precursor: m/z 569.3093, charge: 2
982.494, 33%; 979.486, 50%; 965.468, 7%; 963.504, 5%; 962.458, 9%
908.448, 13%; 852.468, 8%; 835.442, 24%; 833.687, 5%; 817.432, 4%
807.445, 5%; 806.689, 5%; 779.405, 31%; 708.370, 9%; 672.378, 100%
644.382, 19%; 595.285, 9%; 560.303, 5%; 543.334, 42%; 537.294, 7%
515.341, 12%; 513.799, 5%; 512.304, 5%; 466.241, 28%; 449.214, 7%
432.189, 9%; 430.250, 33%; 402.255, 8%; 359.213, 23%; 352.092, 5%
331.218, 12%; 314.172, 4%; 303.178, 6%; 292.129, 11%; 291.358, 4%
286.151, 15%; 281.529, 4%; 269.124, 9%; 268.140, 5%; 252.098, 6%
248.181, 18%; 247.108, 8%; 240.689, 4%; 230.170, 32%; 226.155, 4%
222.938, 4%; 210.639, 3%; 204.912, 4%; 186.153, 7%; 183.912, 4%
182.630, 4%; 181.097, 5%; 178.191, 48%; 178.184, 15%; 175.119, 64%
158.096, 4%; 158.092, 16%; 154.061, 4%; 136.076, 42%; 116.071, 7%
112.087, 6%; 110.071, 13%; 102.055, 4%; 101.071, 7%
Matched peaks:
m/z 175.119: y1+ +R
m/z 303.178: y2+ +Q
m/z 466.241: y3+ +Y
m/z 595.285: y4+ +E
m/z 708.370: y5+ +L
m/z 779.405: y6+ +A
m/z 359.213: b1+ +(tmt)-E
m/z 430.250: b2+ +A
m/z 543.334: b3+ +L
m/z 672.378: b4+ +E
m/z 835.442: b5+ +Y
m/z 963.504: b6+ +Q
m/z 158.092: y1-NH3+
m/z 286.151: y2-NH3+
m/z 449.214: y3-NH3+
m/z 817.432: b5-H2O+
m/z 331.218: a1+
m/z 402.255: a2+
m/z 515.341: a3+
m/z 644.382: a4+
m/z 807.445: a5+
m/z 560.303: precursor-H2O++
m/z 292.129: YQ internal
m/z 314.172: ALE internal
m/z 101.071: imm. Q
m/z 102.055: imm. E
m/z 112.087: imm. R-NH3
m/z 136.076: imm. Y
m/z 230.170: tag ion
Peptide call: (tmt)-EALEYQR
Conf.: 99%
Other possibilities: none close
Modifications: a TMT 6/10/11-plex tag on the N-terminus
Formula: C47[13C]4H81N12[15N]O16
Monoisotopic mass: 1136.6029 Da
Error: +1.0 ppm
Explained intensity: 63%
Bonds covered: 6 of 6
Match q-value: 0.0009
Protein: SWI/SNF complex subunit SMARCC2 (SMARCC2, Q8TAQ2)
Position in protein: 918-924
Residues whose order the peaks leave open: none

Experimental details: The sample was sourced from Homo sapiens. Enzymatic digestion was performed using trypsin. Tandem mass spectra were obtained on Q Exactive by means of HCD fragmentation.